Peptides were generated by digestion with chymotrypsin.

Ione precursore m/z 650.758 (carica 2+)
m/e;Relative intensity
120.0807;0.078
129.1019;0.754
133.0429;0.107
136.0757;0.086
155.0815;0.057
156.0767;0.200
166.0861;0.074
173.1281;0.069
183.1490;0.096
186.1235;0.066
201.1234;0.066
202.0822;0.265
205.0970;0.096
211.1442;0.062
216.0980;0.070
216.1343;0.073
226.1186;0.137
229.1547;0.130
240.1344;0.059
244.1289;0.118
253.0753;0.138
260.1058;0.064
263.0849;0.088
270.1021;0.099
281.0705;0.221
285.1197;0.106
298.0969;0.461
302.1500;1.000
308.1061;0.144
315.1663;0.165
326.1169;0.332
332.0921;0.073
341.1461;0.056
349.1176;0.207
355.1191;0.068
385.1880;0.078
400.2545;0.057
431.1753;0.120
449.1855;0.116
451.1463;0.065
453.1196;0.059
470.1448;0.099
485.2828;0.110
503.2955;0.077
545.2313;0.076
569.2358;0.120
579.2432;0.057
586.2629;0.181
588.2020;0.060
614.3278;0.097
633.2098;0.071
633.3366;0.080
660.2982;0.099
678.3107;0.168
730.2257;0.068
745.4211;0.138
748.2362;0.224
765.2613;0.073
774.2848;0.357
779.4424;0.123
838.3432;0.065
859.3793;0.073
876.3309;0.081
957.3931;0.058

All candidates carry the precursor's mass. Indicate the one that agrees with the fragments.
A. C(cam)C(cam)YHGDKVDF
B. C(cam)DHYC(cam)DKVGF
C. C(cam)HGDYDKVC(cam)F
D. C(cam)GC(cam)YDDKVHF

Answer: C
How many b and y ions match? 1 for A, 1 for B, 8 for C and 1 for D.

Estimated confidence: very strong, 99%
Peak labels: F immonium at 120.0807, a1 at 133.0429, Y immonium at 136.0757, y1 at 166.0861, a2 at 270.1021, b2 at 298.0969, b5-H2O++ at 308.1061, y2 at 326.1169, b3 at 355.1191, internal GDYD at 451.1463, b4 at 470.1448, b5 at 633.2098, b6-H2O at 730.2257, b6 at 748.2362, b7 at 876.3309, b8-H2O at 957.3931